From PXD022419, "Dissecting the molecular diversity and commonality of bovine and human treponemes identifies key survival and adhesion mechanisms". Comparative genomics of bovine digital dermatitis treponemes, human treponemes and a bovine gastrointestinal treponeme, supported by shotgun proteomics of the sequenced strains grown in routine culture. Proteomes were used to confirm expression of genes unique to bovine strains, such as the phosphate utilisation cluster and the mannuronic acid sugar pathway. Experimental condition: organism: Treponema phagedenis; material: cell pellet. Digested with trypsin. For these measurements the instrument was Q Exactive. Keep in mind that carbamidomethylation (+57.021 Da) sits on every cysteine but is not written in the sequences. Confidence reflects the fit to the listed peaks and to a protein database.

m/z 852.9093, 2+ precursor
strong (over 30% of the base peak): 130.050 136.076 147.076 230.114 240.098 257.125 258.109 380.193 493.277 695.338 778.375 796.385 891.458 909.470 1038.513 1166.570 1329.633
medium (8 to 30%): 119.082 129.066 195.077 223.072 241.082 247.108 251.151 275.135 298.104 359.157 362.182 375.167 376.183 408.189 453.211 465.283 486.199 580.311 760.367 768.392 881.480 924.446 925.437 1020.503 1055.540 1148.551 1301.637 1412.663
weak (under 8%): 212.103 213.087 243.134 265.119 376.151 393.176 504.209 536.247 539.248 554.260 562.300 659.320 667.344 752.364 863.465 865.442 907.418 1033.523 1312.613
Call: LEHLSDTIEQYTQQ
Probability: 99%
Mods: none
Calculated monoisotopic mass: 1703.8002 Da
Matched intensity: 85%
Measured neutral mass: 1703.804 Da
Residues whose order the peaks leave open: L1-E2
Explained peaks: y1 at 147.076; y2 at 275.135; y3 at 376.183; y4 at 539.248; b2 at 243.134; b3 at 380.193; b4 at 493.277; b5 at 580.311; b6 at 695.338; b7 at 796.385; b8 at 909.470; b9 at 1038.513; b10 at 1166.570; b11 at 1329.633; y1-H2O at 129.066; y1-NH3 at 130.050; y2-H2O at 257.125; y2-NH3 at 258.109; y3-NH3 at 359.157; b3-H2O at 362.182; b5-H2O at 562.300; b7-H2O at 778.375; b8-H2O at 891.458; b9-H2O at 1020.503; b10-H2O at 1148.551; b11-NH3 at 1312.613; b12-H2O at 1412.663; a4 at 465.283; a6 at 667.344; a7 at 768.392; a8 at 881.480; a11 at 1301.637; int. TQ-H2O at 212.103; int. TQ at 230.114; int. YT-H2O at 247.108; int. HL at 251.151; int. YT at 265.119; int. QYT-H2O at 375.167; int. QYT at 393.176; int. HLSD at 453.211; Y immonium at 136.076